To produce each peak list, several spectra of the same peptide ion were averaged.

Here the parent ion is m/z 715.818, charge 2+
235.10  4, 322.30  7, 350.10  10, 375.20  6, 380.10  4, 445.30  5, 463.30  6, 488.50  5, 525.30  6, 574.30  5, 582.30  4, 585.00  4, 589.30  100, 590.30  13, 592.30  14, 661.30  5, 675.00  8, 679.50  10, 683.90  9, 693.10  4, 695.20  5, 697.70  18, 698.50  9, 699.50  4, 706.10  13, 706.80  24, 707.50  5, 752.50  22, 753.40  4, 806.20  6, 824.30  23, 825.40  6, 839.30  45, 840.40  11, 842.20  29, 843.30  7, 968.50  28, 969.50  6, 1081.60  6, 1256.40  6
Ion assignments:
* 589.30 = y5
* 752.50 = y6 +Y
* 839.30 = y7 +S
* 968.50 = y8 +E
* 235.10 = b2 +M[Oxidation]S
* 350.10 = b3 +D
* 463.30 = b4 +L
* 592.30 = b5 +E
* 679.50 = b6 +S
* 842.20 = b7 +Y
* 1256.40 = b11
* 445.30 = b4-H2O
* 574.30 = b5-H2O
* 661.30 = b6-H2O
* 824.30 = b7-H2O
* 706.80 = precursor-H2O++
* 590.30 = y5 isotope
* 753.40 = y6 isotope
* 825.40 = b7-H2O isotope
* 840.40 = y7 isotope
* 843.30 = b7 isotope
* 969.50 = y8 isotope
Best candidate: M[Oxidation]SDLESYPAVM[Oxidation]R
Estimated confidence: very strong
Alternatives: nothing close
Chemical formula: C59H95N15O22S2; Backbone bonds with an ion: 7 of 11; Protein match: Chromatin structure-remodeling complex subunit snf21 (snf21, Q9UTN6); Location: 165-176; Order taken from the database: M1-S2, P8-M11

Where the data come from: Material from Schizosaccharomyces pombe was analysed. How were the ions fragmented? By CID. The fragment scans are low resolution (about ±0.5 m/z).